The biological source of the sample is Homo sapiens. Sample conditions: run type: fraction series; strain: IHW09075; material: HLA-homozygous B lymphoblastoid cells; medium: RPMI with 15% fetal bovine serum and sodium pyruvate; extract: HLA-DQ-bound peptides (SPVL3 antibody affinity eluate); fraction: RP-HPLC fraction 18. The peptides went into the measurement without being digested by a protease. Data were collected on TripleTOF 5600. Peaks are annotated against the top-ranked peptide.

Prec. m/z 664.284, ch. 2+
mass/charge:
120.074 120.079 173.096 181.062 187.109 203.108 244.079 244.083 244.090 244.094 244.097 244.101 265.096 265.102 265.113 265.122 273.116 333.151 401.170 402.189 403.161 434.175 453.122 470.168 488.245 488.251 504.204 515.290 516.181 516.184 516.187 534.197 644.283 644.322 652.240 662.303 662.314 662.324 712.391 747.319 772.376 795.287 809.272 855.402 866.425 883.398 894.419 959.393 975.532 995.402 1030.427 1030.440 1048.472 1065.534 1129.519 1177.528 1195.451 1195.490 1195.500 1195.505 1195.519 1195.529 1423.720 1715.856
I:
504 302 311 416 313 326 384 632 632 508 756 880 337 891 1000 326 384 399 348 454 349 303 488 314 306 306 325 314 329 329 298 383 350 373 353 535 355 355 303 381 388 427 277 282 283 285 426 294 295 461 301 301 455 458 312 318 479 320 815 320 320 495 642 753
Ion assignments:
  333.151 y(3)
  434.175 y(4)
  795.287 y(7)
  662.314 b(7)
  995.402 b(10)
  1195.490 b(12)
  244.094 y(2)-18
  402.189 b(5)-18
  644.322 b(7)-18
  747.319 b(8)-18
  1048.472 b(11)-18
  1177.528 b(12)-18
  120.079 imm. F
Hits:
* FSGGAIECETAEN (prob. 0.90)
Bonds covered: 5 of 12
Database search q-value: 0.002
From protein: Serotransferrin (TF, Q29443)
Protein's organism: Bos taurus
Observed mass: 1326.553 Da